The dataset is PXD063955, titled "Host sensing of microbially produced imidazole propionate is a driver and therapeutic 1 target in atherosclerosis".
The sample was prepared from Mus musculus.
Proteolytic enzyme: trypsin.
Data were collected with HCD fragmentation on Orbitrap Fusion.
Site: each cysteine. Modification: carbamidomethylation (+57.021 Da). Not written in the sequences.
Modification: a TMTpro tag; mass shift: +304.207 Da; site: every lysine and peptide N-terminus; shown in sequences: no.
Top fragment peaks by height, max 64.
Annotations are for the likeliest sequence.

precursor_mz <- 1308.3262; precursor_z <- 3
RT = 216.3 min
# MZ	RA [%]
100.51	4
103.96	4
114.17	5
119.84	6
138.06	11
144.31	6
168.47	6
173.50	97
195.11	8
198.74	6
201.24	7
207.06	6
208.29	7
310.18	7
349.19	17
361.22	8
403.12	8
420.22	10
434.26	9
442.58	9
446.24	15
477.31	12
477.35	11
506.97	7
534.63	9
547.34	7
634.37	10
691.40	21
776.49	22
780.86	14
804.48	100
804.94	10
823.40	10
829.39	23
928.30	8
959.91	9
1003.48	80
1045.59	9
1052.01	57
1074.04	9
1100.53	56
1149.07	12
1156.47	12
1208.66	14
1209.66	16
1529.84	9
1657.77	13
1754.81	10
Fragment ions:
- y4, 420.22
- y12, 1156.47
- y16(2+), 780.86
- y17 +P, 1657.77
- y17(2+), 829.39
- y18 +P, 1754.81
- y21(2+) +PPG, 1003.48
- y22(2+) +P, 1052.01
- y23(2+) +P, 1100.53
- y24(2+) +P, 1149.07
- b1 +E, 434.26
- b2 +L, 547.34
- b3 +S, 634.37
- b4 +G, 691.40
- b5 +L, 804.48
- b8 +PSG, 1045.59
- a5, 776.49
- int. PP, 195.11
- int. GPPP, 349.19
- int. PPPPG, 446.24
Top candidate: ELSGLPSGPSVGSGPPPPPPGPPPPPISTSSGSDDSASR
Match confidence: fairly high
Modified residues: only the fixed ones
Precursor mass error: +0.3 ppm
Matched intensity: 61%
Protein: Adenylyl cyclase-associated protein 1 (Cap1, P40124)
Protein's organism: Mus musculus
Precursor neutral mass: 3921.957 Da
Residues the ladder does not order: P6-G8, P9-P15, P19-G21, P24-I27, S28-D35, S36-R39